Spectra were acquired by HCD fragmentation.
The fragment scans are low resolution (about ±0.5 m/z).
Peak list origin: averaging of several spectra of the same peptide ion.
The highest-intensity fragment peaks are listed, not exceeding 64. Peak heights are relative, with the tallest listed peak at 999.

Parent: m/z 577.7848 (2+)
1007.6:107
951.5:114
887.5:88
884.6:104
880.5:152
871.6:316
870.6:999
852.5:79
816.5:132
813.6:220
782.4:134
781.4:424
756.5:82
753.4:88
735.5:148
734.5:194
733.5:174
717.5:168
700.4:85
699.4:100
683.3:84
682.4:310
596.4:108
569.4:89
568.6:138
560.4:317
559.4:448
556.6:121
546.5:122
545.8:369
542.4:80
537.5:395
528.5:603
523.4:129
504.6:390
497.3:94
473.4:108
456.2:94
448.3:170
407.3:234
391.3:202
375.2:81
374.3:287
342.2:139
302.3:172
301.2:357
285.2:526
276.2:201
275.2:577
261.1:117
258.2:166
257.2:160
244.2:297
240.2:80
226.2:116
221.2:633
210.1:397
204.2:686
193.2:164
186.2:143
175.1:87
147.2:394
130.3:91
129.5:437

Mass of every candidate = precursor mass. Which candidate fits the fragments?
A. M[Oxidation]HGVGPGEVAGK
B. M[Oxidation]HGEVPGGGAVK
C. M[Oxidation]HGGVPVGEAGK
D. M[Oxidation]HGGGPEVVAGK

Choice D (M[Oxidation]HGGGPEVVAGK). Match counts for b and y ions: 16 for A, 12 for B, 14 for C and 21 for D.

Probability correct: 99%
Peak identities:
ion	m/z
y1	147.2
y2	204.2
y3	275.2
y4	374.3
y5	473.4
y7	699.4
y8	756.5
y9	813.6
y9^2	407.3
y10	870.6
y11	1007.6
y11^2	504.6
b2	285.2
b3	342.2
b5	456.2
b7	682.4
b8	781.4
b9	880.5
b10	951.5
y2-18	186.2
y3-17	258.2
a2	257.2
a8	753.4
y4 13C	375.2
b7 13C	683.3
b8 13C	782.4
y10 13C	871.6